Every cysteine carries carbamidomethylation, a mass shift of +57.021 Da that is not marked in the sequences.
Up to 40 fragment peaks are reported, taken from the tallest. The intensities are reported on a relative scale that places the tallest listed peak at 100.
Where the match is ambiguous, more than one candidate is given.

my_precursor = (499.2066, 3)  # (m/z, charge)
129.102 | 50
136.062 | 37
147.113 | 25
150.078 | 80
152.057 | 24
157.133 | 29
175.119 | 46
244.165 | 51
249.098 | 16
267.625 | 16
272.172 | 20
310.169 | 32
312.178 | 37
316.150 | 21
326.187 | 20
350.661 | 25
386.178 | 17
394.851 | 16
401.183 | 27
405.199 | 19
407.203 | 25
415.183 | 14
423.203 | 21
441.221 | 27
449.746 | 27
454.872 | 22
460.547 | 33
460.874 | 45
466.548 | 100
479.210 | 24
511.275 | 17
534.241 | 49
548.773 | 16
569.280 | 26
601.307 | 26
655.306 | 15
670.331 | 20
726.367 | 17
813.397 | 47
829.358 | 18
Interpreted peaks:
175.119,y1+
312.178,y2+
441.221,y3+
569.280,y4+
249.098,b2+
405.199,b3+
534.241,b4+
267.625,b4++
316.150,b5++
350.661,b6-H3PO4++
829.358,b7-H3PO4+
415.183,b7-H3PO4++
479.210,b8-H3PO4++
466.548,p-H3PO4+++
Ranked matches:
1. [-17.0265]-QHREPS[+79.9663]EQEHR [99%]
PTMs: cyclisation to pyroglutamate on the N-terminus and phosphorylation on S6
Formula: C57H87N22O24P
Theoretical neutral mass: 1494.6001 Da
Precursor mass error: -1.4 ppm
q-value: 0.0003
From protein: Smad nuclear-interacting protein 1 (SNIP1, Q8TAD8)
Protein's organism: Homo sapiens
Order taken from the database: Q1-H2, S6-E7

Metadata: Derived from Homo sapiens. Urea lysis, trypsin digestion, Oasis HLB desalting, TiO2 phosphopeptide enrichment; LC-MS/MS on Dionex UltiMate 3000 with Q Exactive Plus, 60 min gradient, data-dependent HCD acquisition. Sample conditions: material: cancer cell line. For digestion, trypsin was used. The experiment used Q Exactive Plus as its mass spectrometer.